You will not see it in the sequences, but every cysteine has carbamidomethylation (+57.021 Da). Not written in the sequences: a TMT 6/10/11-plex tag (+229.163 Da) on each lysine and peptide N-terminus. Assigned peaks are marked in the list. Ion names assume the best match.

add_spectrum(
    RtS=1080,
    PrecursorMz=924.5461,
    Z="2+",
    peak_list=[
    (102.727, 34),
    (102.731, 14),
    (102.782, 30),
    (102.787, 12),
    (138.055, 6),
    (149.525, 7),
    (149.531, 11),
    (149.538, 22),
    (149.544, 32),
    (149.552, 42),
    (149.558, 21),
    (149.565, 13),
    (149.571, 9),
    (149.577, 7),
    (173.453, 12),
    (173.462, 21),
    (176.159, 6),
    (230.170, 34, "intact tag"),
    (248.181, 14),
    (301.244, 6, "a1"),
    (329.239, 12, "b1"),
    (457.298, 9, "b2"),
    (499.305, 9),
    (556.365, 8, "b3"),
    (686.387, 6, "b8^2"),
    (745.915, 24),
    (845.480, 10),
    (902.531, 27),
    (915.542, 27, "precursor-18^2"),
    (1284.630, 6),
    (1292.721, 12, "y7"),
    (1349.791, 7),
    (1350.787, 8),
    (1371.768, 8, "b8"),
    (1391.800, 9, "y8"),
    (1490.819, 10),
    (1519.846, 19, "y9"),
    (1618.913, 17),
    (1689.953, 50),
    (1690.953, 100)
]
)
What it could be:
1. VQVSYKGETK with a sodium ion in place of a proton (+21.982 Da) (unlocalised) - 40%
Measured neutral mass: 1847.078 Da

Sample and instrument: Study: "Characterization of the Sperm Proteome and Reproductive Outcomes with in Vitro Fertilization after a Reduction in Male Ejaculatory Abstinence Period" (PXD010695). The analysed material came from Homo sapiens. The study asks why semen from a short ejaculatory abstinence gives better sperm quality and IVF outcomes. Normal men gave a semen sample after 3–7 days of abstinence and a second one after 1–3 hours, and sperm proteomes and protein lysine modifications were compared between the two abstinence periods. Recorded for this sample: material: sperm from semen; clinical group: normal. Proteins were digested with trypsin. The peptide ions were fragmented by HCD; the mass spectrometer was Orbitrap Fusion.